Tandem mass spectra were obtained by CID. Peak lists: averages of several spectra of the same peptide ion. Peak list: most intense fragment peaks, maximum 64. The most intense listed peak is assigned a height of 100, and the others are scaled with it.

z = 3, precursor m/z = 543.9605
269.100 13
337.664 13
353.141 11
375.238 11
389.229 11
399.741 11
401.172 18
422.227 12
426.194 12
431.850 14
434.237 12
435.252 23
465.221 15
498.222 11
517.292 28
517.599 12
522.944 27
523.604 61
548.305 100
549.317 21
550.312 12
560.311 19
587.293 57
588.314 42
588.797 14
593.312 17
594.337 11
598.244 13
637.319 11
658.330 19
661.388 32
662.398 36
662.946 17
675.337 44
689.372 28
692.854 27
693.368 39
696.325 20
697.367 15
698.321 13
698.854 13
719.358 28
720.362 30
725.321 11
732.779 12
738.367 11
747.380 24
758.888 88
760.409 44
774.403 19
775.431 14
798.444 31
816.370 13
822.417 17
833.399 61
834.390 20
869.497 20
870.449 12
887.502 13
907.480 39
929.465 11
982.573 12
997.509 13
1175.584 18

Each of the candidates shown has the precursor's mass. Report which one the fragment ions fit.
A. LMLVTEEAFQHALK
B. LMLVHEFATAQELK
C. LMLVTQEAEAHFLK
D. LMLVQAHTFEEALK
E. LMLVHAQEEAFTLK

(B)
Number of matched b and y ions: 3 for A, 10 for B, 3 for C, 3 for D and 4 for E.

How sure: confident
Fragment ions:
y3 389.23
y4 517.29
y10²⁺ 587.29
b5 594.34
y6 689.37
y12²⁺ 693.37
y13²⁺ 758.89
y7 760.41
b7 870.45
y8 907.48